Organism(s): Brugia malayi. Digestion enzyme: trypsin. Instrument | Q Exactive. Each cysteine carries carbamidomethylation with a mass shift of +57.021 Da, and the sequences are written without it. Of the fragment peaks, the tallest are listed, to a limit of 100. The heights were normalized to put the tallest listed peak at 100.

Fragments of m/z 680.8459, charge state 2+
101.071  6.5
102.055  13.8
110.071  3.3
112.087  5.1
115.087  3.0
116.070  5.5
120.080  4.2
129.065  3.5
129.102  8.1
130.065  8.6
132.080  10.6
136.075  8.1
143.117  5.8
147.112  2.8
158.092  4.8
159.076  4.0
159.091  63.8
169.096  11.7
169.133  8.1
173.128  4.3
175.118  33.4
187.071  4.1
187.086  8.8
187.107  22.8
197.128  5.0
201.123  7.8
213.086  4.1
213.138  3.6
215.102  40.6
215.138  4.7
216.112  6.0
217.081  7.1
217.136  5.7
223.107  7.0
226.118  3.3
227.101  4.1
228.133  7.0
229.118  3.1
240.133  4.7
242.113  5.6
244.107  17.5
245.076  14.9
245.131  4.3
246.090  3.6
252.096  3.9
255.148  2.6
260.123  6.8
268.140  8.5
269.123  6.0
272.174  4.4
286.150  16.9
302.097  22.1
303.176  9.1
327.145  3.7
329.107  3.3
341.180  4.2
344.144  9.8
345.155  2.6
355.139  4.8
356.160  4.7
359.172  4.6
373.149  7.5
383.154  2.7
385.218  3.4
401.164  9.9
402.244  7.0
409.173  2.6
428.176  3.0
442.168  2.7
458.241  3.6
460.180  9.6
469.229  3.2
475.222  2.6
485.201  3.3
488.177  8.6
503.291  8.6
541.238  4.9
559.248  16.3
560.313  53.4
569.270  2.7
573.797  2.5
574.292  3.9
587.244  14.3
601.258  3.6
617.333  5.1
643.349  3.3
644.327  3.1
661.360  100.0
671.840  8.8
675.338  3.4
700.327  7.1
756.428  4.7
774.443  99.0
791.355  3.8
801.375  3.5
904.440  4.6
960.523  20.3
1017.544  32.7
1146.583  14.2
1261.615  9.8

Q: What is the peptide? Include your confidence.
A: VDEGWLTGTVQR
Probability: 99%
Other possibilities: nothing close

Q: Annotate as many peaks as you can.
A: y1 (175.118); y2 (303.176); y3 (402.244); y4 (503.291); y5 (560.313); y6 (661.360); y7 (774.443); y8 (960.523); y9 (1017.544); y10 (1146.583); y10^2+ (573.797); y11 (1261.615); b2 (215.102); b3 (344.144); b4 (401.164); b5 (587.244); b6 (700.327); b7 (801.375); y1-NH3 (158.092); y2-NH3 (286.150); y3-NH3 (385.218); y6-H2O (643.349); y6-NH3 (644.327); y7-H2O (756.428); b4-H2O (383.154); a2 (187.107); a5 (559.248); prec-H2O^2+ (671.840); internal-TG (159.076); internal-TV-CO (173.128); internal-EG (187.071); internal-LT-H2O (197.128); internal-TV (201.123); internal-LT (215.138); internal-GW-CO (216.112); internal-DE-CO (217.081); internal-VQ (228.133); internal-TGT-H2O (242.113); internal-GW (244.107); internal-DE (245.076); internal-TGT (260.123); internal-DEG (302.097); internal-EGW-H2O (355.139); internal-EGW (373.149); internal-GWLT (458.241); internal-DEGW (488.177); Q immonium (101.071); E immonium (102.055); R-NH3 immonium (112.087); W immonium (159.091)

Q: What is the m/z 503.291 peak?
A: The signal at m/z 503.291 is annotated y4: the last 4 residues (TVQR), charge 1+.

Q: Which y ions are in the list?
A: y1, y2, y3, y4, y5, y6, y7, y8, y9, y10 and y11.